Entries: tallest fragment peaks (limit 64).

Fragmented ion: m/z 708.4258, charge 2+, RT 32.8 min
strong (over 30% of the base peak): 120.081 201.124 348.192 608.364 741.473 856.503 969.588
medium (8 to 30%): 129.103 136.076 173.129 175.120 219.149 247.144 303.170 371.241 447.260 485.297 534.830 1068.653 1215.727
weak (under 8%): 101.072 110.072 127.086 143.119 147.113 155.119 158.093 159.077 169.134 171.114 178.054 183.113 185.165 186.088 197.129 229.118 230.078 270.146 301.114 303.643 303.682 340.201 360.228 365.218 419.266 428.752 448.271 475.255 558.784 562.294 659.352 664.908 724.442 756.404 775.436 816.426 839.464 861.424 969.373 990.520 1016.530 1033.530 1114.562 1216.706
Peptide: SLFVIDPNKKVR 99%
Modified residues: none
Elemental formula: C65H110N18O17
Theoretical neutral mass: 1414.8296 Da
Mass error: +5.2 ppm
Intensity explained: 81%
Cleavages seen: 7 of 11
Precursor neutral mass: 1414.837 Da
Stretches of unproven order: P7-V11
Fragment annotation:
120.081  imm(F)
158.093  y1-NH3
173.129  a2
175.120  y1
183.113  b2-H2O
201.124  b2
219.149  int FV-CO
229.118  int ID
247.144  int FV
340.201  int PNK
348.192  b3
360.228  int LFV
371.241  y6²⁺
419.266  a4
428.752  y7²⁺
447.260  b4
475.255  int FVID
485.297  y8²⁺
534.830  y9²⁺
608.364  y10²⁺
664.908  y11²⁺
724.442  y6-NH3
741.473  y6
856.503  y7
969.588  y8
1068.653  y9
1215.727  y10

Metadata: In terms of species, the sample is from Burkholderia sp. H5.7(2011). Sample conditions: strain: SRS-46; genome: SAMN08567954; material: cells; treatment: uranyl nitrate; dose: 1000 µM uranium; time: 1 day; medium: 4 M medium with 0.04% yeast extract. Enzyme used for proteolysis: trypsin. Measured on Q Exactive.